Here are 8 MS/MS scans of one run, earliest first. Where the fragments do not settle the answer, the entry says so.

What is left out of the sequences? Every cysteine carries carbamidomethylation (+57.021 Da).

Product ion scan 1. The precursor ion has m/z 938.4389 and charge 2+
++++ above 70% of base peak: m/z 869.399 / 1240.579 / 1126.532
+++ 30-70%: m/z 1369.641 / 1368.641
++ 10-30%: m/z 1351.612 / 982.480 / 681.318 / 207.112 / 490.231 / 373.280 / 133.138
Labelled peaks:
681.318 → y7
869.399 → y9
982.480 → y10
1126.532 → y12
1240.579 → y13
1368.641 → y14
1351.612 → y14-NH3
490.231 → b5-H2O
207.112 → a2
1369.641 → y14 isotope
Peptide: SFSSVQNGSISTSTSSGSR
Estimated confidence: 90%
Monoisotopic mass: 1874.8606 Da
Taxon: Solanum lycopersicum

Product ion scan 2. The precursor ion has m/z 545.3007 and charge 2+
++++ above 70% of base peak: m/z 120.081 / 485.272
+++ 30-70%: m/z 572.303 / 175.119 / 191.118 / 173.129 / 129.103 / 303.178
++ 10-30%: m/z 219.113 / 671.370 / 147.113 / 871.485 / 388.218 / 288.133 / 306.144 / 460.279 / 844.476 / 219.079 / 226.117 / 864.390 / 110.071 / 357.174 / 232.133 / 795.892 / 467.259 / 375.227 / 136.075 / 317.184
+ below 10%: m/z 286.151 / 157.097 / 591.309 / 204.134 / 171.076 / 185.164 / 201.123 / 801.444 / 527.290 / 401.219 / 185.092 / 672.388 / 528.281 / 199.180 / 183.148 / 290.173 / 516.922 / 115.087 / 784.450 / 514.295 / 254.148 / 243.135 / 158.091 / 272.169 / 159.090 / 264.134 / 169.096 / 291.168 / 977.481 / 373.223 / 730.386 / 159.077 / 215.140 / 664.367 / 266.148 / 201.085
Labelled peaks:
147.113 → y1
204.134 → y2
291.168 → y3
388.218 → y4
485.272 → y5
572.303 → y6
671.370 → y7
784.450 → y8
871.485 → y9
219.113 → b2
306.144 → b3
129.103 → y1-H2O
467.259 → y5-H2O
288.133 → b3-H2O
401.219 → b4-H2O
191.118 → a2
157.097 → int(SP-CO)
159.077 → int(AS)
173.129 → int(SL-CO)
185.092 → int(SP)
201.123 → int(SL)
120.081 → immonium F
Peptide: FASLVSPPSGK
Estimated confidence: 99%
Monoisotopic mass: 1088.5866 Da
Taxon: Solanum lycopersicum

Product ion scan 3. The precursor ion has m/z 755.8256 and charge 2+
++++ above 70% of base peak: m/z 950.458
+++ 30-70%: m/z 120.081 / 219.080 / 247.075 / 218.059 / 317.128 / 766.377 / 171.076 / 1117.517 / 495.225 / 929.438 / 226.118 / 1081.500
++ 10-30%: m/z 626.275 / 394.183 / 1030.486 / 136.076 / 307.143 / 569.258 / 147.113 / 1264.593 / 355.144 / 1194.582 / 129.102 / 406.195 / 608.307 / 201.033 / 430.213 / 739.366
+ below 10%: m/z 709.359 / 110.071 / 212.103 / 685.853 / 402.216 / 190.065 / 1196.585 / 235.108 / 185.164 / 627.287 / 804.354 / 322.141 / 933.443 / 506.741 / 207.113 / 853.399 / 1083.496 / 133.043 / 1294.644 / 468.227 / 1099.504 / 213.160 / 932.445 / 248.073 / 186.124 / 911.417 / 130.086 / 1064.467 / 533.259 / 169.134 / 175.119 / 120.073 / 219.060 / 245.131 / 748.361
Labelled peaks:
147.113 → y1
307.143 → y2
495.225 → y4
608.307 → y5
709.359 → y6
766.377 → y7
929.438 → y8
1030.486 → y9
1117.517 → y10
1264.593 → y11
247.075 → b2
129.102 → y1-H2O
130.086 → y1-NH3
748.361 → y7-H2O
506.741 → y9-H2O++
1099.504 → y10-H2O
219.080 → a2
207.113 → int(FS-CO)
235.108 → int(FS)
322.141 → int(TYG)
120.081 → immonium F
133.043 → immonium C(cam)
136.076 → immonium Y
Peptide: DMFSTYGTITSCK
Estimated confidence: 90%
Monoisotopic mass: 1509.6480 Da
Taxon: Solanum lycopersicum
Probably co-isolated: GCVLMPNIGYGSDK, charge 2, m/z 755.86; its peaks: b2 218.059, b3 317.128, y4 406.195, b4 430.213, y5 569.258, y6 626.275, y7 739.366, y8 853.399, y9 950.458, y10 1081.500, y11 1194.582

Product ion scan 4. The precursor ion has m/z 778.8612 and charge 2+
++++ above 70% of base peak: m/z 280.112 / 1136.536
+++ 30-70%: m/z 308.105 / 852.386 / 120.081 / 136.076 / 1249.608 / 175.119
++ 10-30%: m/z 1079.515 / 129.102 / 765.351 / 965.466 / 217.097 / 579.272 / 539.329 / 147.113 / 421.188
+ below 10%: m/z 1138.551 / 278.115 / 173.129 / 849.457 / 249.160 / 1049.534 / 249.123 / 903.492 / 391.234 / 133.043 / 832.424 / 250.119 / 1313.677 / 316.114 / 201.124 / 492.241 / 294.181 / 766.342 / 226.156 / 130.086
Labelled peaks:
175.119 → y1
492.241 → y4
579.272 → y5
765.351 → y6
852.386 → y7
965.466 → y8
1079.515 → y9
1136.536 → y10
1249.608 → y11
308.105 → b2
421.188 → b3
133.043 → a1
280.112 → a2
173.129 → int(LS-CO)
201.124 → int(LS)
120.081 → immonium F
Peptide: CFIGNLSWSTSER
Estimated confidence: 99%
Monoisotopic mass: 1555.7089 Da
Taxon: Solanum lycopersicum

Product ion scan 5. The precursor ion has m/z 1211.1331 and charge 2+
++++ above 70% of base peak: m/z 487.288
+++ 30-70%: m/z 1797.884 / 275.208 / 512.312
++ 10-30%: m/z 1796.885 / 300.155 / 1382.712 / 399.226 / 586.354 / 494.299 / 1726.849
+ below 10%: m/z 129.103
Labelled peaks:
275.208 → y2
487.288 → y4
586.354 → y5
1382.712 → y11
1796.885 → y15
300.155 → b3
399.226 → b4
512.312 → b5
129.103 → y1-H2O
494.299 → b5-H2O
1797.884 → y15 isotope
Peptide: EGLVLLADEVYQENVYVPDKK
Estimated confidence: 90%
Monoisotopic mass: 2420.2475 Da
Taxon: Solanum lycopersicum

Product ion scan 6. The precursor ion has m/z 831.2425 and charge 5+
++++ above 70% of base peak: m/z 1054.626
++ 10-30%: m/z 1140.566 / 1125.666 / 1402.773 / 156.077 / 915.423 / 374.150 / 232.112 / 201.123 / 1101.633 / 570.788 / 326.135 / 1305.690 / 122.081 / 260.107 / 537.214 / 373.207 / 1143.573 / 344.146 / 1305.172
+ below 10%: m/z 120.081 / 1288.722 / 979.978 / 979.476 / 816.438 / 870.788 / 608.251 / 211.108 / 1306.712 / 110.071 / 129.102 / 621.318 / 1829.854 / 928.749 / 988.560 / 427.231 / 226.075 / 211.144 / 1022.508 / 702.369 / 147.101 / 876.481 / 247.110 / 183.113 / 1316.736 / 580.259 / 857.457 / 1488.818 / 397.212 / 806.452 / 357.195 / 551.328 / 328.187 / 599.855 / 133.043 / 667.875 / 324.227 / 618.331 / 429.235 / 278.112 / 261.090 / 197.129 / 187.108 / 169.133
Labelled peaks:
1140.566 → y10
570.788 → y10++
621.318 → y11++
1829.854 → y16
915.423 → y16++
979.476 → y17++
1143.573 → y20++
1305.172 → y23++
344.146 → b3
211.108 → b2-H2O
326.135 → b3-H2O
201.123 → a2
324.227 → int(ILP)
110.071 → immonium H
120.081 → immonium F
133.043 → immonium C(cam)
979.978 → y17++ isotope
Peptide: EVDVPVVGGHAGVTILPLLSQIKPPCSFTPAETEHLTSR
Estimated confidence: 60%
Other possibilities: something else (40%)

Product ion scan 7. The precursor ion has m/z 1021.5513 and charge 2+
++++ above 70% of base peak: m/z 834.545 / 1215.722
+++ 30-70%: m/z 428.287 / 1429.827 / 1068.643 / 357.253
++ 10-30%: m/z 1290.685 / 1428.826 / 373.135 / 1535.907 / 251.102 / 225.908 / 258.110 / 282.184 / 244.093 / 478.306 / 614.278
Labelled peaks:
357.253 → y3
428.287 → y4
834.545 → y8
1068.643 → y10
1215.722 → y11
1428.826 → y13
244.093 → b3
373.135 → b4
614.278 → b6
258.110 → int(EQ)
282.184 → int(API)
478.306 → int(PPLVA)
Peptide: AGDEQLNVFSFPPLVAPIK
Estimated confidence: 90%
Monoisotopic mass: 2041.0884 Da
Taxon: Solanum lycopersicum

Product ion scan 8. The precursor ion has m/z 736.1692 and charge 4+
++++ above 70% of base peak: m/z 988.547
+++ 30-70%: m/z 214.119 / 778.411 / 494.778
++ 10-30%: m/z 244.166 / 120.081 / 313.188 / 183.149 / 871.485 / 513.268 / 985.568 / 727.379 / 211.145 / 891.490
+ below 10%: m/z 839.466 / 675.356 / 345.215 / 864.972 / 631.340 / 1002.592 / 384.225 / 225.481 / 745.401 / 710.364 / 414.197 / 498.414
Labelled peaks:
244.166 → y2
345.215 → y3
631.340 → y6
778.411 → y7
891.490 → y8
988.547 → y9
494.778 → y9++
214.119 → b2
313.188 → b3
384.225 → b4
513.268 → b5
839.466 → b8
183.149 → int(LP-CO)
211.145 → int(LP)
414.197 → int(NVAE)
120.081 → immonium F
Peptide: VNVAEVNLPVVGGHAGITILPLFSQATPK
Estimated confidence: 90%
Monoisotopic mass: 2940.6437 Da
Taxon: Solanum lycopersicum

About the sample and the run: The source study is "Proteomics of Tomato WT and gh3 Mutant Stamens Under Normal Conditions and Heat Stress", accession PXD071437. The sample originates from Solanum lycopersicum. Stamens ground, lysed in SDT buffer, FASP tryptic digestion, nano-UPLC coupled to Q Exactive Plus orbitrap mass spectrometer. Sample conditions: strain: Micro-Tom; material: stamens from 10 mm floral buds. Protein cleavage by trypsin.